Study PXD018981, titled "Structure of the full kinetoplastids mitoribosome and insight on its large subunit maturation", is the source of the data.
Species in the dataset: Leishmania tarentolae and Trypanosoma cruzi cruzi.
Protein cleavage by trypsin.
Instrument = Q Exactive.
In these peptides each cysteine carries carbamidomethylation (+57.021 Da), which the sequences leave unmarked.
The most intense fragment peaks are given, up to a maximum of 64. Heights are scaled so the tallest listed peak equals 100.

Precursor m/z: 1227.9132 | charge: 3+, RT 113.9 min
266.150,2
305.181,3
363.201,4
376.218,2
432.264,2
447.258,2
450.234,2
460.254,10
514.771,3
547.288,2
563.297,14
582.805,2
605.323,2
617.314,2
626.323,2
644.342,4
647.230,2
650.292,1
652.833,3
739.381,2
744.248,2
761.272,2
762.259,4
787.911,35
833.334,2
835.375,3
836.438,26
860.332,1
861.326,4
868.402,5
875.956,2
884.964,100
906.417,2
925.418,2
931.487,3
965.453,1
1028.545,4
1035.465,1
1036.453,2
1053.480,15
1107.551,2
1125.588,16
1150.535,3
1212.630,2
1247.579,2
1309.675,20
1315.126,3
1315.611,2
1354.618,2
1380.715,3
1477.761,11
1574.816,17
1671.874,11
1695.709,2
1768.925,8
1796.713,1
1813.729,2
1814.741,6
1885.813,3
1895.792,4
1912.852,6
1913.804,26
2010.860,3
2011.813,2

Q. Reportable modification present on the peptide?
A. Affirmative: deamidation on N13.

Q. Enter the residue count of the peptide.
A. The peptide has 37 residues.

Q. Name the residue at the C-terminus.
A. K, lysine.

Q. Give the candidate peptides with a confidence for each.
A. FAKCDFVGQPGFN(deam)DDDVPPPPAPSPPPSAASAAASAK (strong, 90%)

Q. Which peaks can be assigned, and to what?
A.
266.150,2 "int(PPA)"
305.181,3 "y3"
363.201,4 "int(PPPA)"
376.218,2 "y4"
432.264,2 "?"
447.258,2 "y5"
450.234,2 "int(PPAPS)"
460.254,10 "int(PPPPA)"
514.771,3 "y12^2+"
547.288,2 "int(PPPAPS)"
563.297,14 "y13^2+"
582.805,2 "?"
605.323,2 "y7"
617.314,2 "?"
626.323,2 "?"
644.342,4 "?"
647.230,2 "int(PGFN(deam)DD)"
650.292,1 "?"
652.833,3 "?"
739.381,2 "y17^2+"
744.248,2 "?"
761.272,2 "?"
762.259,4 "?"
787.911,35 "y18^2+"
833.334,2 "?"
835.375,3 "?"
836.438,26 "y19^2+"
860.332,1 "?"
861.326,4 "?"
868.402,5 "b7"
875.956,2 "y20-H2O^2+"
884.964,100 "y20^2+"
906.417,2 "?"
925.418,2 "b8"
931.487,3 "y11"
965.453,1 "?"
1028.545,4 "y12"
1035.465,1 "b9-H2O"
1036.453,2 "b9-NH3"
1053.480,15 "b9"
1107.551,2 "?"
1125.588,16 "y13"
1150.535,3 "b10"
1212.630,2 "y14"
1247.579,2 "?"
1309.675,20 "y15"
1315.126,3 "y28^2+"
1315.611,2 "?"
1354.618,2 "b12"
1380.715,3 "y16"
1477.761,11 "y17"
1574.816,17 "y18"
1671.874,11 "y19"
1695.709,2 "?"
1768.925,8 "y20"
1796.713,1 "b16-H2O"
1813.729,2 "?"
1814.741,6 "b16"
1885.813,3 "a17"
1895.792,4 "b17-H2O"
1912.852,6 "?"
1913.804,26 "b17"
2010.860,3 "b18"
2011.813,2 "?"

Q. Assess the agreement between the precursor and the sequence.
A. The error is +2.3 ppm relative to the theoretical m/z of 1227.9104.

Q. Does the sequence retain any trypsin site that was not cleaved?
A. The number of missed sites is 1: after K3.

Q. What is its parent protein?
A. Dihydrolipoamide acetyltransferase (ECC02_009508, A0A7J6XTZ5, Trypanosoma cruzi), residues 174 to 210; it is shared, with other genes numbering 1.

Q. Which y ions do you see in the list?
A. y3, y4, y5, y7, y11, y12, y13, y14, y15, y16, y17, y18, y19, y20 and y28.